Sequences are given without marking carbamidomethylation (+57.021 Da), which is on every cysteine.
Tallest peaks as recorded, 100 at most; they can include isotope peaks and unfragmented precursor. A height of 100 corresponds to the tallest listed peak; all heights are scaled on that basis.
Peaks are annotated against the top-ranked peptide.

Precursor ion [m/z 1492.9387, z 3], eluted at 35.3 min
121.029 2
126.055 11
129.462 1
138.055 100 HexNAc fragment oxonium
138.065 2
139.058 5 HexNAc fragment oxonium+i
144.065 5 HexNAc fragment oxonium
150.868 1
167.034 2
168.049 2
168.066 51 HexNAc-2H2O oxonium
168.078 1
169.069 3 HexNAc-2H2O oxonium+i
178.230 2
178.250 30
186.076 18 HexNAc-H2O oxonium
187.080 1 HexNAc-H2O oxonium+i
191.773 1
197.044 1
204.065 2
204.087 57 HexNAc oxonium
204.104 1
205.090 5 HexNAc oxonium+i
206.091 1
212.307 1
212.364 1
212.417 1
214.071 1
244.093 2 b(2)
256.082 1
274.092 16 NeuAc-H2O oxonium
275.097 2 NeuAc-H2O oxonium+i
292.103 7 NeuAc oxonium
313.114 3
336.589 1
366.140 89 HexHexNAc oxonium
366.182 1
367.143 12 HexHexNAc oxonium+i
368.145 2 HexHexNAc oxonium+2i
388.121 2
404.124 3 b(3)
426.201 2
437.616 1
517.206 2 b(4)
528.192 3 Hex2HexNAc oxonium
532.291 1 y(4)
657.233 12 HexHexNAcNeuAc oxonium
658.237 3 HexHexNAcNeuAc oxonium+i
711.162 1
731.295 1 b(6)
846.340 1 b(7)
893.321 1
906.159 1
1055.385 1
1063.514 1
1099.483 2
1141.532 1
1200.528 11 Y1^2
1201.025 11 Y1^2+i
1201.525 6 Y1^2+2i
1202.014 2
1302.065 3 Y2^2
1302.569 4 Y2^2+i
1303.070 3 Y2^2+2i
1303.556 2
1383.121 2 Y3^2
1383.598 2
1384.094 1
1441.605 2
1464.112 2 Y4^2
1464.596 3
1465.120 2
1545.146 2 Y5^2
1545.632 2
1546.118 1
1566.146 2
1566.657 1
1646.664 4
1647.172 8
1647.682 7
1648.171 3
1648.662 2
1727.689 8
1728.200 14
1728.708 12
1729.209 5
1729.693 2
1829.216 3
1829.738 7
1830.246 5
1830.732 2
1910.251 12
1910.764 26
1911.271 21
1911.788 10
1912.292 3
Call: DQCIVDDITYNVN[Glycan:HexNAc5Hex6NeuAc1]DTFHK via the M+1 peak, 0.90
Matched intensity: 63%; Cleavages seen: 6 of 17; Species: Homo sapiens

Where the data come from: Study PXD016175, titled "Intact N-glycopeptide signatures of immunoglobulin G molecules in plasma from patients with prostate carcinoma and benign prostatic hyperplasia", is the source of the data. The sample comes from Homo sapiens. Sample conditions: material: blood plasma, purified IgG; clinical group: prostate carcinoma; extract: HILIC N-glycopeptide enrichment. Protease for the digest: trypsin. Instrument: Orbitrap Fusion Lumos, HCD.